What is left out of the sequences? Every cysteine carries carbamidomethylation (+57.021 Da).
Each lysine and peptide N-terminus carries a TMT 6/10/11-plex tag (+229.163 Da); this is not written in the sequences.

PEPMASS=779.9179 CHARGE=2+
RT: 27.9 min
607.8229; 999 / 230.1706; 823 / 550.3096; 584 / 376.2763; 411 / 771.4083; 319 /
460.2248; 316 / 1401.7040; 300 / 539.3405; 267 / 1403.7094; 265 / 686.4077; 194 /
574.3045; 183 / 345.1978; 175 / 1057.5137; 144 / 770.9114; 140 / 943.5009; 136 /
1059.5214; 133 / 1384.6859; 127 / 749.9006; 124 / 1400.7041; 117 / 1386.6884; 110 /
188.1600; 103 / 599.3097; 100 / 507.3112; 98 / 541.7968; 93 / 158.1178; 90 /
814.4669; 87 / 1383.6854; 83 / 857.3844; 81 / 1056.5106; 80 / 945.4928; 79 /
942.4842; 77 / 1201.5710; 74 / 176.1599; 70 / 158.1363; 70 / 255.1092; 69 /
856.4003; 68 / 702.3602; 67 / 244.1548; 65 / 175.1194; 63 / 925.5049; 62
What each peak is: 376.2763 y1; 539.3405 y2; 686.4077 y3; 814.4669 y4; 550.3096 y6++; 607.8229 y7++; 345.1978 b1; 460.2248 b2; 925.5049 y5-H2O; 541.7968 y6-NH3++; 856.4003 b5-NH3; 770.9114 precursor-H2O++; 771.4083 precursor-NH3++; 230.1706 tag ion
Putative peptide: DDREQFYK (prob. 99%)
Modifications: only the fixed ones; Chemical formula: C64[13C]8H109N15[15N]2O21; Theoretical neutral mass: 1557.8193 Da; Mass error: +1.2 ppm; Cleavages seen: 6 of 7; From protein: Ubiquitin-conjugating enzyme E2 G2 (Ube2g2, P60605); Position in protein: 146-153; Organism: Mus musculus; Measured neutral mass: 1557.821 Da

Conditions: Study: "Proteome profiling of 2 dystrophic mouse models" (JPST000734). Source species: Mus musculus. Enzyme: trypsin. Spectra were recorded on Q Exactive using HCD fragmentation.